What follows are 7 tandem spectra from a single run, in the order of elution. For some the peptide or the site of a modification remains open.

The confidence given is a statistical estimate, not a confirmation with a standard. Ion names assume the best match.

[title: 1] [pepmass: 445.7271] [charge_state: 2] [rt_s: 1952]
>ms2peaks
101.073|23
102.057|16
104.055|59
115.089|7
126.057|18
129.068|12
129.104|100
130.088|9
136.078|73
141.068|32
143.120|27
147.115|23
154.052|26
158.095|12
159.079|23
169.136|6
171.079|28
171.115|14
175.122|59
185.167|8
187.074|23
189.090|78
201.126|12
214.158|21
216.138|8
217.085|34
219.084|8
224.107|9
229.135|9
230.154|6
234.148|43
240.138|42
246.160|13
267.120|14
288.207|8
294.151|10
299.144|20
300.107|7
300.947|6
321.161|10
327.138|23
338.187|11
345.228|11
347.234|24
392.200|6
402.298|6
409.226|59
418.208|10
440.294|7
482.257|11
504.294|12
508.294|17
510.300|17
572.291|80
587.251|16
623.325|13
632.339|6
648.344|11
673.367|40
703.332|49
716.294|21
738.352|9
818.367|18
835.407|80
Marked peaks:
ion	m/z
y1-18	129.104
a2	189.090
immonium Y	136.078
y2	234.148
y5	673.367
b2	217.085
y3	347.234
y1	147.115
y4	510.300
immonium E	102.057
y1-17	130.088
y2-18	216.138
Possible identities:
1. SEYYLSK isolated at M+1 | 0.99
Calculated monoisotopic mass: 888.4229 Da; Matched intensity: 31%; Protein match: Putative septum formation initiator DivIC (BTBSAS_60011, A0A1D2M0B4); Position in protein: 105-111; Protein's organism: Brochothrix thermosphacta; Neutral mass: 889.440 Da (M+1 peak)

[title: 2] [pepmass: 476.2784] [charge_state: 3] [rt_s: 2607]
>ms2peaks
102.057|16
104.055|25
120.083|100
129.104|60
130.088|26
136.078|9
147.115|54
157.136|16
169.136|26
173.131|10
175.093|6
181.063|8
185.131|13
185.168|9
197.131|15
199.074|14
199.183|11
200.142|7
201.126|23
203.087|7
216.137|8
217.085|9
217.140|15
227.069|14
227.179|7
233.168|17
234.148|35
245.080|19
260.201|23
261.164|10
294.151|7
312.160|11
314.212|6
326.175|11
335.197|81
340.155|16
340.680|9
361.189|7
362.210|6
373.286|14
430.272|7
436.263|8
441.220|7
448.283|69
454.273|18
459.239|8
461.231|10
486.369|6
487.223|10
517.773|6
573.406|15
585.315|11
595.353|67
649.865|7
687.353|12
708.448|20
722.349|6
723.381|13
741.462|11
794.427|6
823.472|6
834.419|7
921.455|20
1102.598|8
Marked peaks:
ion	m/z
y1-18	129.104
y1	147.115
y1-17	130.088
immonium M	104.055
y2	260.201
b4	454.273
immonium E	102.057
y5	573.406
y3	373.286
b5	585.315
y7	741.462
y10	1102.598
b4-18	436.263
y12(2+)	649.865
y4	486.369
Possible identities:
1. KPVEMTGE(-18.01)SLIIK | 0.60
2. KPVEMT(-18.01)GESLIIK | 0.25
The site of the modification is ambiguous.
Neutral mass: 1425.813 Da

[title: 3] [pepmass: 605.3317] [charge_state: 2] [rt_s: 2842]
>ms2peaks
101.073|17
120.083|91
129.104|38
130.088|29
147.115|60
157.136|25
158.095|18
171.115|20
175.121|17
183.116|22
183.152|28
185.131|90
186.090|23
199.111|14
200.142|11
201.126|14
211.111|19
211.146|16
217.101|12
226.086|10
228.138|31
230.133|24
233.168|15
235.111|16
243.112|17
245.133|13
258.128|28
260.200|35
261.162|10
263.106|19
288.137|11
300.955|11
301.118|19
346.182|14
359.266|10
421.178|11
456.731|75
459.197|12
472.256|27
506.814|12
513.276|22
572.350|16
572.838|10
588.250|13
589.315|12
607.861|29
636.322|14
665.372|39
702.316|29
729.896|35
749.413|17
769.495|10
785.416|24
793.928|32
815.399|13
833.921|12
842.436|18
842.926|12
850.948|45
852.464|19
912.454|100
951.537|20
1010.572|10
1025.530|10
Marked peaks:
ion	m/z
y8	912.454
b2	185.131
y8(2+)	456.731
y1	147.115
y1-18	129.104
y6	702.316
y1-17	130.088
a2	157.136
y9(2+)	513.276
y7	815.399
Possible identities:
1. IALPISDSEHK | 0.90
Calculated monoisotopic mass: 1208.6401 Da; Matched intensity: 31%; Protein match: L-lactate dehydrogenase (lctE, A0A1D2KFU4); Position in protein: 283-293; Protein's organism: Brochothrix thermosphacta; Neutral mass: 1208.649 Da

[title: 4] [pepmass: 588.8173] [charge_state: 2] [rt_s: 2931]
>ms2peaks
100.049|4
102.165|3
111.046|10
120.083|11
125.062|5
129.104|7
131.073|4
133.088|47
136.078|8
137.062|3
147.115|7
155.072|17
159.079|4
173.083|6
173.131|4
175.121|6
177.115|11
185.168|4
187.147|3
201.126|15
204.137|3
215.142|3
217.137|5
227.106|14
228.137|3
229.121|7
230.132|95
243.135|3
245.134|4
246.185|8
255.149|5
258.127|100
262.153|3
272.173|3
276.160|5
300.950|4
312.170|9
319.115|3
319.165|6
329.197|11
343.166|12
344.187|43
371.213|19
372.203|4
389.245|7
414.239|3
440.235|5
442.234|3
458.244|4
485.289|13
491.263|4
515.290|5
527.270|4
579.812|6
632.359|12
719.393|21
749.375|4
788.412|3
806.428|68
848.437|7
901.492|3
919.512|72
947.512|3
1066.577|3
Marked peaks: none made
Possible identities: unknown
Neutral mass: 1175.620 Da

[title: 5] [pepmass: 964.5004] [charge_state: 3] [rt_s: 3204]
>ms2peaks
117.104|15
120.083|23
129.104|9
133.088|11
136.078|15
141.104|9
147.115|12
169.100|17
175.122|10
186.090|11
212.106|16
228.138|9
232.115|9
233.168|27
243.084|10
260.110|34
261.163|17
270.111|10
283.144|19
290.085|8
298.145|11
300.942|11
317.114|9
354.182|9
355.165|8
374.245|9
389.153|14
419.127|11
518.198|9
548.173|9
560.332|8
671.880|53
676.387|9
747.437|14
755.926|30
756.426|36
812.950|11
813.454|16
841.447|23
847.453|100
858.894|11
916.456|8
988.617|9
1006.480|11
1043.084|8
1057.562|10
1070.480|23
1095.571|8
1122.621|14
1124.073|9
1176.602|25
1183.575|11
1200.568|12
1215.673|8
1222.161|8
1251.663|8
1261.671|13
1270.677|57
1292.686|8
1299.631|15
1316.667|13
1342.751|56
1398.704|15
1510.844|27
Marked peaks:
ion	m/z
y12	1342.751
y12(2+)	671.880
y14(2+) isotope	756.426
b2	260.110
y14(2+)	755.926
y14	1510.844
immonium F	120.083
int NPA	283.144
y15(2+) isotope	813.454
y6	747.437
b3	389.153
y15(2+)	812.950
int C(+57.02)EE	419.127
y1	175.122
a2	232.115
b4	518.198
int C(+57.02)EEE	548.173
int PAAD	355.165
y19(2+)	1043.084
Possible identities:
1. VC(+57.02)EEEGTSFLLNPAPAADIQTETLKR isolated at M+2 | 0.85
Calculated monoisotopic mass: 2888.4226 Da; Matched intensity: 37%; Protein match: Ribokinase (rbsK, A0A1D2K6W5); Position in protein: 151-176; Protein's organism: Brochothrix thermosphacta; Neutral mass: 2890.479 Da (M+2 peak)

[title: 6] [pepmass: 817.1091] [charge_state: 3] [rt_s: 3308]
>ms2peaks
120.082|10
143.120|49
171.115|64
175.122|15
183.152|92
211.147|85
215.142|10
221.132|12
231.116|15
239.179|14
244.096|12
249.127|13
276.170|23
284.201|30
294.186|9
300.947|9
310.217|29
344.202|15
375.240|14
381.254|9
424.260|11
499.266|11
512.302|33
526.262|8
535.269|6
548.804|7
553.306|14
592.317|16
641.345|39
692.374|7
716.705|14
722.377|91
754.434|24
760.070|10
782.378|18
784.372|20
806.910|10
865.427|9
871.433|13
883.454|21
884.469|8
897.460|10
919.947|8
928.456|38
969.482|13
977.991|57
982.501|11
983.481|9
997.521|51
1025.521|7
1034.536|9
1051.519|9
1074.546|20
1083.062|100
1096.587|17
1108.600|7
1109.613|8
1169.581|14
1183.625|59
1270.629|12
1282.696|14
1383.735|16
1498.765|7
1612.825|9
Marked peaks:
ion	m/z
y19(2+)	1083.062
int IP-28	183.152
y19(3+)	722.377
int IP	211.147
b2	171.115
y10	1183.625
y17(2+)	977.991
y8	997.521
a2	143.120
y5	641.345
y16(2+)	928.456
y4	512.302
b3	284.201
int PIV	310.217
y6	754.434
y2	276.170
y19-17(2+)	1074.546
y9	1096.587
y10(2+)	592.317
y12	1383.735
y1	175.122
y11	1282.696
y3	375.240
int PIVNE	553.306
y17-17(2+)	969.482
y15(2+)	871.433
int NE	244.096
int PIVN	424.260
y8(2+)	499.266
y14(2+)	806.910
y20(3+)	760.070
y18(2+)	1034.536
y14	1612.825
b4	381.254
y16-17(2+)	919.947
y12(2+)	692.374
y13	1498.765
y18-18(2+)	1025.521
y9(2+)	548.804
Possible identities:
1. GIIPIVNENDTVSVNEIEHVTR isolated at M+1 | 0.99
Calculated monoisotopic mass: 2447.2656 Da; Matched intensity: 79%; Protein match: Glutamate 5-kinase (proB, A0A1D2KX62); Position in protein: 132-153; Protein's organism: Brochothrix thermosphacta; Neutral mass: 2448.305 Da (M+1 peak)

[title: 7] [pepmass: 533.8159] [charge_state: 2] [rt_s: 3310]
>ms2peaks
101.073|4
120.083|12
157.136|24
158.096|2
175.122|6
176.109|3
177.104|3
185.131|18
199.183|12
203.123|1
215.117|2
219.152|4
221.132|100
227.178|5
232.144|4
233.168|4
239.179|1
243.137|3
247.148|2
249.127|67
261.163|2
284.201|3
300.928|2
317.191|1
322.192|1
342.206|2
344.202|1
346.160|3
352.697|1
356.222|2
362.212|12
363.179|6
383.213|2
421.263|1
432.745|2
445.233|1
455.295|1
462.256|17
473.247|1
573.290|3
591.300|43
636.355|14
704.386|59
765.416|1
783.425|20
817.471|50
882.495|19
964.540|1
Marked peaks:
ion	m/z
a2	157.136
y6	783.425
y7	882.495
b2	185.131
y5	636.355
immonium F	120.083
y1	175.122
b3	284.201
y7-18(2+)	432.745
y1-17	158.096
y6-18(2+)	383.213
y2	322.192
y6-18	765.416
y3	421.263
Possible identities:
1. AIVFTNVFR | 0.99
Calculated monoisotopic mass: 1065.5971 Da; Matched intensity: 23%; Protein match: Lipid II isoglutaminyl synthase (glutamine-hydrolyzing) subunit MurT (murT, A0A1D2LSK5); Position in protein: 129-137; Protein's organism: Brochothrix thermosphacta; Neutral mass: 1065.617 Da

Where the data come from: Recorded for this sample: material: bacterial cells; medium: meat simulation medium; time: exponential growth phase. Protein digestion was performed with trypsin. Setup: Q Exactive HF-X, HCD.